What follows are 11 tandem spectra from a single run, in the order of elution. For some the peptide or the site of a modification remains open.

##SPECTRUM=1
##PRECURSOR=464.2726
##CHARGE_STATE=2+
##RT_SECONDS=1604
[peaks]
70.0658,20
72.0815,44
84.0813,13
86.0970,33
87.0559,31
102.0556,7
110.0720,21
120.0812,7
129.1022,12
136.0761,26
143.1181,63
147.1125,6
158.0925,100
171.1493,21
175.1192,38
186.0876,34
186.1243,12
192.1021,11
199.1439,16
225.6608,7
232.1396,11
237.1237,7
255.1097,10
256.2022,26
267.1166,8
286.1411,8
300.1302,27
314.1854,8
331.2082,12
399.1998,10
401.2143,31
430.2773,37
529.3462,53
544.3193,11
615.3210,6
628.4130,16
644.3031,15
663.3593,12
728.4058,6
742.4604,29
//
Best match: (+57.02)-GANVVVVGR - moderate
Peak identities: {"158.0925": "a2", "529.3462": "y5", "72.0815": "imm(V)", "175.1192": "y1", "430.2773": "y4", "186.0876": "b2", "87.0559": "a1", "742.4604": "y7", "300.1302": "b3", "171.1493": "int. VV-CO", "199.1439": "int. VV", "628.4130": "y6", "331.2082": "y3", "232.1396": "y2", "399.1998": "b4", "314.1854": "y3-NH3"}

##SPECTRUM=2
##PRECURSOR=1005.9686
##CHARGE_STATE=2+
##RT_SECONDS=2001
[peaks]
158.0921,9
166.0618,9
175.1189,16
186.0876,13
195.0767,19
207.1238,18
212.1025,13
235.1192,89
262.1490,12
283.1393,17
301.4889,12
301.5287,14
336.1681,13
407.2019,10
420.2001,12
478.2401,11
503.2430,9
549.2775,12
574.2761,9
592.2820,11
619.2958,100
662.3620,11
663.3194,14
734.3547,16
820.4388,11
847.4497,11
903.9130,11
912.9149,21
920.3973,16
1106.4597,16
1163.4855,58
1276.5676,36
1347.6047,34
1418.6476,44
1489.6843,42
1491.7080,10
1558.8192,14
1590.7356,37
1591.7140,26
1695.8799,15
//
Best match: NAPHTAAALGGEWDHGYSR with an M+1 precursor - very strong
Bonds covered: 13 of 18
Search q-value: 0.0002
Protein: Glycine dehydrogenase (decarboxylating) (gcvP, A0ABY6I1X6)
Peak identities: {"619.2958": "y5", "235.1192": "int. PH", "1163.4855": "y10", "1418.6476": "y13", "1489.6843": "y14", "1590.7356": "y15", "1276.5676": "y11", "1347.6047": "y12", "912.9149": "y17++", "207.1238": "int. PH-CO", "283.1393": "b3", "175.1189": "y1", "734.3547": "b8", "920.3973": "y7", "1106.4597": "y9", "663.3194": "b7", "186.0876": "b2", "336.1681": "int. PHT", "420.2001": "b4", "549.2775": "int. PHTAAA", "262.1490": "y2", "903.9130": "y17-H2O++", "592.2820": "b6", "847.4497": "b9", "478.2401": "int. PHTAA", "407.2019": "y3-H2O", "158.0921": "a2", "574.2761": "b6-H2O", "503.2430": "b5-H2O"}

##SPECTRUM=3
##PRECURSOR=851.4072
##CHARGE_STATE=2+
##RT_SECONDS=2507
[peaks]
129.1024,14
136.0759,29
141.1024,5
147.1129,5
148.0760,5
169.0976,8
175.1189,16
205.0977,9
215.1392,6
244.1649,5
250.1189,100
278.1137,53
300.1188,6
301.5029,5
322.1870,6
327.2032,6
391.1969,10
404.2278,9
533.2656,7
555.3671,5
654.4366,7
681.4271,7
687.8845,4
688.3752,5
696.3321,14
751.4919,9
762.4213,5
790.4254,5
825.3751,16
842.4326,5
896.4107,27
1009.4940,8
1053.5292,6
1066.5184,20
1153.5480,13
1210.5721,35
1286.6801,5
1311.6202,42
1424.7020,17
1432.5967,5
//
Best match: (+57.02)-GYLTGSGLAEYEQTR - moderate
Peak identities: {"250.1189": "a2", "278.1137": "b2", "1311.6202": "y12", "1210.5721": "y11", "136.0759": "imm(Y)", "896.4107": "y7", "1066.5184": "y9", "1424.7020": "y13", "175.1189": "y1", "825.3751": "y6", "696.3321": "y5", "1153.5480": "y10", "391.1969": "b3", "404.2278": "y3", "1009.4940": "y8", "533.2656": "y4", "215.1392": "int. LT"}

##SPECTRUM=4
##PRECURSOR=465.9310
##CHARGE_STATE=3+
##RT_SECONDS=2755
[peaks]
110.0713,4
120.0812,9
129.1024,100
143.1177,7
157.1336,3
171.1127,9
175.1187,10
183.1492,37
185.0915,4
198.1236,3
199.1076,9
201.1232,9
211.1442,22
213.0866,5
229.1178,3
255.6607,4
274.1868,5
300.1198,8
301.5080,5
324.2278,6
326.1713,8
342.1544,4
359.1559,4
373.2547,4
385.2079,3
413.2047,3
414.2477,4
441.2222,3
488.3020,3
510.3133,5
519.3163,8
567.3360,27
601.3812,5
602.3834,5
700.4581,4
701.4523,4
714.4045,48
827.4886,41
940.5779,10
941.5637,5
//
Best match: (+57.02)-VSDPIIFGHVVR - moderate; or VSD(+57.02)PIIFGHVVR - very weak
Peak identities for the leading candidate: {"129.1024": "a1", "714.4045": "y6", "827.4886": "y7", "183.1492": "int. PI-CO", "567.3360": "y5", "211.1442": "int. PI", "940.5779": "y8", "175.1187": "y1", "120.0812": "imm(F)", "300.1198": "int. SDP", "326.1713": "int. DPI", "519.3163": "y9++", "324.2278": "int. PII", "510.3133": "y4", "213.0866": "int. DP", "274.1868": "y2", "255.6607": "y4++", "414.2477": "y7++", "110.0713": "imm(H)", "373.2547": "y3", "359.1559": "b3", "185.0915": "int. DP-CO", "342.1544": "int. FGH", "413.2047": "int. SDPI", "441.2222": "int. FGHV"}

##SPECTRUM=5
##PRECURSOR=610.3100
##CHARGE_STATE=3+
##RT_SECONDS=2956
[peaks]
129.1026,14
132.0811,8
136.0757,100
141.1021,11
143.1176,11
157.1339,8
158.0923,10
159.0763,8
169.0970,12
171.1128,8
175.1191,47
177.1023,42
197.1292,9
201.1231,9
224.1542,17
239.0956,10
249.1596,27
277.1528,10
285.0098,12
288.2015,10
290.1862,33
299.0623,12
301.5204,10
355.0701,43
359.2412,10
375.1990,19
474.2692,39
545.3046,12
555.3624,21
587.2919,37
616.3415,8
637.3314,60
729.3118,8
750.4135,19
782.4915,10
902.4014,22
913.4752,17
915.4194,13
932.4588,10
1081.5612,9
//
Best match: YLNGGPGSPAYLYVAER with an M+2 precursor - moderate; or YLN(+0.98)GGPGSPAYLYVAER with an M+1 precursor - very weak
Protein: Kynureninase (kynU, A0ABY6I9D9)
Peak identities for the leading candidate: {"136.0757": "imm(Y)", "637.3314": "y5", "175.1191": "y1", "474.2692": "y4", "249.1596": "a2", "750.4135": "y6", "375.1990": "y3", "913.4752": "y7", "169.0970": "int. PA", "141.1021": "int. PA-CO", "143.1176": "int. VA-CO", "277.1528": "b2", "158.0923": "y1-NH3", "1081.5612": "y9", "171.1128": "int. VA", "729.3118": "b8-NH3"}

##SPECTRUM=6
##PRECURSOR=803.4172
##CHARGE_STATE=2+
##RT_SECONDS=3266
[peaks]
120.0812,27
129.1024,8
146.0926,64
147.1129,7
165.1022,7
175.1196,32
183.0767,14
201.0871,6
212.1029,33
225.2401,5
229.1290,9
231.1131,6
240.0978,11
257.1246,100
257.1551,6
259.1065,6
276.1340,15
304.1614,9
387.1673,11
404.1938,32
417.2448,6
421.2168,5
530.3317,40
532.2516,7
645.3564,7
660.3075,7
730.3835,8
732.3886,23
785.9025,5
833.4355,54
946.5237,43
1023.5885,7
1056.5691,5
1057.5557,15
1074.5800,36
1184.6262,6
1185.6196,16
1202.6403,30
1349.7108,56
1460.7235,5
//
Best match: (+57.02)-AQFQQLTSDLLER - moderate
Peak identities: {"257.1246": "b2", "1349.7108": "y11", "833.4355": "y7", "946.5237": "y8", "530.3317": "y4", "1074.5800": "y9", "175.1196": "y1", "404.1938": "b3", "1202.6403": "y10", "120.0812": "imm(F)", "732.3886": "y6", "1185.6196": "y10-NH3", "276.1340": "int. QF", "1057.5557": "y9-NH3", "240.0978": "b2-NH3", "387.1673": "b3-NH3", "229.1290": "a2", "304.1614": "y2", "730.3835": "y12-H2O++", "660.3075": "b5", "645.3564": "y5", "532.2516": "b4", "1184.6262": "y10-H2O", "417.2448": "y3", "1056.5691": "y9-H2O", "1460.7235": "y12-NH3"}

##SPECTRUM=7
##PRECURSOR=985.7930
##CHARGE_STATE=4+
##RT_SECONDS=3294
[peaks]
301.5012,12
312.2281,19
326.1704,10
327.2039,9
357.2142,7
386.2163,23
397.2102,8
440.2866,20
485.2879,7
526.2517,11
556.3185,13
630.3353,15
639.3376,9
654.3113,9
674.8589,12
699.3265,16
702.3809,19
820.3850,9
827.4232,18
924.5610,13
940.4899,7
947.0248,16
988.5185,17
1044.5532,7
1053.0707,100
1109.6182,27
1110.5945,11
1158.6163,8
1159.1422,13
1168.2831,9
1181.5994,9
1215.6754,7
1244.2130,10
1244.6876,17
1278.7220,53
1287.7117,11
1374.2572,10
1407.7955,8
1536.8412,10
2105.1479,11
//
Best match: IVVQPLDAEQTTASGLVIPDTAK(+57.02)EKPQEGVVLAVGPGR - very weak; or IVVQPLDAEQTTASGLVIPDTAKEK(+57.02)PQEGVVLAVGPGR - very weak
Peak identities for the leading candidate: {"1053.0707": "y20++", "1278.7220": "y13", "1109.6182": "y21++", "386.2163": "y4", "440.2866": "b4", "312.2281": "b3", "702.3809": "y20+++", "947.0248": "y18++", "699.3265": "int. PDTAK(+57.02)E", "924.5610": "y10", "1159.1422": "y22++", "556.3185": "y6", "1287.7117": "y25++", "2105.1479": "y20", "526.2517": "int. PLDAE", "326.1704": "int. PLD", "1244.2130": "y24++", "654.3113": "int. PLDAEQ", "327.2039": "int. VVQ", "397.2102": "int. PLDA", "357.2142": "int. SGLV", "1215.6754": "y23++", "1044.5532": "y20-NH3++", "485.2879": "y5"}

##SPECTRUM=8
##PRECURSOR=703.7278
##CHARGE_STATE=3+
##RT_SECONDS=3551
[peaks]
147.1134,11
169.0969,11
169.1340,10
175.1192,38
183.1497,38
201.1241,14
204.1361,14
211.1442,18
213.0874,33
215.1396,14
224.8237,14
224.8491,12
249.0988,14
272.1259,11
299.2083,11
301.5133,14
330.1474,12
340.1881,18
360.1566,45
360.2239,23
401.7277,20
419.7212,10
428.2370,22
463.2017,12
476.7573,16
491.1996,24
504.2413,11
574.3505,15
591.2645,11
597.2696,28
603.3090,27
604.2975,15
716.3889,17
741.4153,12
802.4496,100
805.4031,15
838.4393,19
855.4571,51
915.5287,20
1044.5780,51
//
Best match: LK(+57.02)ELAENPIELPMTIGGVK - weak; or (+57.02)-LKELAENPIELPMTIGGVK - very weak
Peak identities for the leading candidate: {"802.4496": "y8", "1044.5780": "y10", "855.4571": "b7", "183.1497": "int. PI-CO", "360.2239": "y4", "428.2370": "b7++", "401.7277": "y8++", "915.5287": "y9", "838.4393": "b7-NH3", "340.1881": "int. PIE", "211.1442": "int. PI", "476.7573": "b8++", "574.3505": "y6", "215.1396": "int. TI", "330.1474": "int. PMT", "741.4153": "b6", "147.1134": "y1", "299.2083": "b2", "419.7212": "b7-NH3++"}

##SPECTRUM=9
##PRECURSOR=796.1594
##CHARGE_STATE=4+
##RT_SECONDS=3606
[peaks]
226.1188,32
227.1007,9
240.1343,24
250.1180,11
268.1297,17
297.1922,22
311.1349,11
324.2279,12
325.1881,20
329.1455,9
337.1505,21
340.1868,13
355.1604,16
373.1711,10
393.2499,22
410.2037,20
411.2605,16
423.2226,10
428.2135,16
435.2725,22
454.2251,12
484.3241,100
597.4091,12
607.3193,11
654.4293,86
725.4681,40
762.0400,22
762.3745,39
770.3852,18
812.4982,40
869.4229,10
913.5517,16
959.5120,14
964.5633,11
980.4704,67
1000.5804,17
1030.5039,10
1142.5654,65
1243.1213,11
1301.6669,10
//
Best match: SPTSPLLSLPGAVPAEGRDEGVAAHYGDLFR with an M+2 precursor - weak
Peak identities: {"980.4704": "y18++", "1142.5654": "y22++", "762.3745": "y22+++ isotope", "226.1188": "int. PGA", "762.0400": "y22+++", "435.2725": "y3", "325.1881": "int. PGAV", "770.3852": "y6", "268.1297": "b3-H2O", "355.1604": "b4-H2O", "411.2605": "int. SPLL", "454.2251": "y7++", "324.2279": "int. PLL", "607.3193": "y5", "373.1711": "b4"}

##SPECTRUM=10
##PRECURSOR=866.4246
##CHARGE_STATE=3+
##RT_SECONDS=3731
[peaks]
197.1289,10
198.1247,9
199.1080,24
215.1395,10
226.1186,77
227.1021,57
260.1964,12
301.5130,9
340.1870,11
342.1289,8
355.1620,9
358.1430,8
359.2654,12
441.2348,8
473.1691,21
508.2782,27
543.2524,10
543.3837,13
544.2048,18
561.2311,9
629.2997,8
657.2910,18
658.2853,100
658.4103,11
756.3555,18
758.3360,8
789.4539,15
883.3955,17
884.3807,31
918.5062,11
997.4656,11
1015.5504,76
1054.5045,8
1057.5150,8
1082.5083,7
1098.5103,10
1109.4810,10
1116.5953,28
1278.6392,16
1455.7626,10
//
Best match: EEPQPPSNFDPEITPEMDAIVLK with an M+1 precursor - strong
Bonds covered: 8 of 22
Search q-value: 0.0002
Protein: non-specific serine/threonine protein kinase (pknB, A0ABY6I8Q2)
Peak identities: {"658.2853": "int. PPSNFD", "1015.5504": "y9", "1116.5953": "y10", "508.2782": "y9++", "473.1691": "int. PEMD", "544.2048": "int. PEMDA", "657.2910": "int. PEMDAI", "789.4539": "y7", "543.3837": "y5", "359.2654": "y3", "260.1964": "y2", "340.1870": "int. PEI", "658.4103": "y6", "543.2524": "int. PPSNF", "1455.7626": "y13", "561.2311": "int. PSNFD", "355.1620": "int. EPQ", "441.2348": "int. PEIT", "358.1430": "int. PEM", "342.1289": "int. DPE"}

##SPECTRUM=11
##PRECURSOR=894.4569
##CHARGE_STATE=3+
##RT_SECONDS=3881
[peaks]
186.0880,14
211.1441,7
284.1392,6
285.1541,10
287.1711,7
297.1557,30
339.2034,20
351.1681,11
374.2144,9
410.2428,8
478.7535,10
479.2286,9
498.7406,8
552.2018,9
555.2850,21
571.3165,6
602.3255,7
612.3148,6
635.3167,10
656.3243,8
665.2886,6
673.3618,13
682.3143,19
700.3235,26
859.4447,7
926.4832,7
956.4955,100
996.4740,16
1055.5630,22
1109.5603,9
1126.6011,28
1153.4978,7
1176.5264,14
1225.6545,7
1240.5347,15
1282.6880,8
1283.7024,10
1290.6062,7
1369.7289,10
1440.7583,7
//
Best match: QGEQGSIPAQIMASGVAVPWAVEAQR with an M+1 precursor - very strong
Bonds covered: 14 of 25
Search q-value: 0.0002
Protein: Pyruvate dehydrogenase E1 component (aceE, A0ABY6I4J5)
Peak identities: {"956.4955": "y8", "297.1557": "int. PAQ", "1126.6011": "y10", "700.3235": "b7", "1055.5630": "y9", "555.2850": "y10-NH3++", "682.3143": "b7-H2O", "996.4740": "b10", "186.0880": "b2", "673.3618": "y6", "1369.7289": "y13", "478.7535": "y8++", "1283.7024": "y12 isotope", "1109.5603": "b11", "374.2144": "y3", "410.2428": "int. IPAQ", "1282.6880": "y12", "602.3255": "y5", "859.4447": "y7", "1440.7583": "y14", "211.1441": "int. IP", "612.3148": "int. PAQIMA", "284.1392": "int. PW"}

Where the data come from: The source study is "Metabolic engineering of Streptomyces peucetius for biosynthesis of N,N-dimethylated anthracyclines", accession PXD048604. The biological material was derived from Streptomyces peucetius subsp. caesius. Cleaved with trypsin. MS instrument: Q Exactive HF | fragmentation: HCD.